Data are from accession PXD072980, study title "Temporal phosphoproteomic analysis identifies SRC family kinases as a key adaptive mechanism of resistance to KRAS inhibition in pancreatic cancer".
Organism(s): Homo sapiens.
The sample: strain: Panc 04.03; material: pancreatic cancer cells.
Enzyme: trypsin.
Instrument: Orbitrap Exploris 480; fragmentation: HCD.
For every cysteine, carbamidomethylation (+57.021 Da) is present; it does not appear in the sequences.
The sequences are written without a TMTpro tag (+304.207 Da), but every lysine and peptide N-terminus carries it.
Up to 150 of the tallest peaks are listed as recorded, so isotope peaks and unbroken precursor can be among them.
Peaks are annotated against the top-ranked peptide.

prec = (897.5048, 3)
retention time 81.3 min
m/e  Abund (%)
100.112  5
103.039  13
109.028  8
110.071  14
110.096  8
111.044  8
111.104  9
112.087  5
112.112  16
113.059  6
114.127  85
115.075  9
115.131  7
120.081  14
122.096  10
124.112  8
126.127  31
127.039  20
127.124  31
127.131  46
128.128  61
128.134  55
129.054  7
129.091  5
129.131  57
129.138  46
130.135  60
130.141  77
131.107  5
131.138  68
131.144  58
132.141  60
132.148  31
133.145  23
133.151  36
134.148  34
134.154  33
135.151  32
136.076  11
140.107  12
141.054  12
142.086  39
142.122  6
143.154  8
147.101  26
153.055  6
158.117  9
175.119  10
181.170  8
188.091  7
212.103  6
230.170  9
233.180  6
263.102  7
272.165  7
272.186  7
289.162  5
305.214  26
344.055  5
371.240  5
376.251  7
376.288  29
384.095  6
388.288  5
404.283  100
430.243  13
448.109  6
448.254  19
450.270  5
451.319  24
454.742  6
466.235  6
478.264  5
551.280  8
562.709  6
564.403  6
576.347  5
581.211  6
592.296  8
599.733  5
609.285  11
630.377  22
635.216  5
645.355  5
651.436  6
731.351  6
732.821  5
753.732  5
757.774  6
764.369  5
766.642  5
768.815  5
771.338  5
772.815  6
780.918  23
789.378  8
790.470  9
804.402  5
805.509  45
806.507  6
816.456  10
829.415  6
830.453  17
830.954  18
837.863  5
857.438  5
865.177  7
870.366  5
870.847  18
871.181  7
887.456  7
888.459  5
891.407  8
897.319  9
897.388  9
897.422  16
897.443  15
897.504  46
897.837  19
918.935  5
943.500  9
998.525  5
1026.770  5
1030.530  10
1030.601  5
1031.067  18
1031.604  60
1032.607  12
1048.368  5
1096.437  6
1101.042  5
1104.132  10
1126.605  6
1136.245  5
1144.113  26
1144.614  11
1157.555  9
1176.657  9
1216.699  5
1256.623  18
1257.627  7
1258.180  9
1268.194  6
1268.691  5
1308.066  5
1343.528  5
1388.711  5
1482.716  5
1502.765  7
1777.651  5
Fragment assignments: 451.319 y(1) +K, 564.403 y(2) +I, 651.436 y(3) +S, 805.509 y(5) +PG, 1031.604 y(7) +PE, 1031.067 y(13)^2+, 1144.113 y(15)^2+ +PE, 404.283 b(1) +V, 630.377 b(3) +PE, 780.918 b(8)^2+, 830.453 b(9)^2+ +V, 943.500 b(11)^2+ +PE, 376.288 a(1), 897.504 precursor^3+, 1030.530 int(PGY(ph)TKV), 136.076 Imm-Y, 305.214 tag ion, 126.127 reporter, 127.124 reporter, 127.131 reporter, 128.128 reporter, 128.134 reporter, 129.131 reporter, 129.138 reporter, 130.135 reporter, 130.141 reporter, 131.138 reporter, 131.144 reporter, 132.141 reporter, 132.148 reporter, 133.145 reporter, 133.151 reporter, 134.148 reporter, 134.154 reporter, 135.151 reporter, 806.507 y(5) isotope, 830.954 b(9)^2+ isotope, 897.837 precursor^3+ isotope, 1032.607 y(7) isotope, 1144.614 y(15)^2+ isotope
Peptide candidates:
#1 VPEPGY(ph)TKVPEPGSIK	almost certain, 99%
Mods: phosphorylation on Y6 | Theoretical neutral mass: 2689.4914 Da | Precursor mass error: +0.5 ppm | Explained intensity: 59% | Bond coverage: 8 of 15 | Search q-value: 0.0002 | Protein match: Small proline-rich protein 3 (SPRR3, Q9UBC9) | Residues: 101-116 | Neutral mass: 2689.493 Da | Order not shown by the fragments: P2-E3, P4-K8, P10-E11, P12-G13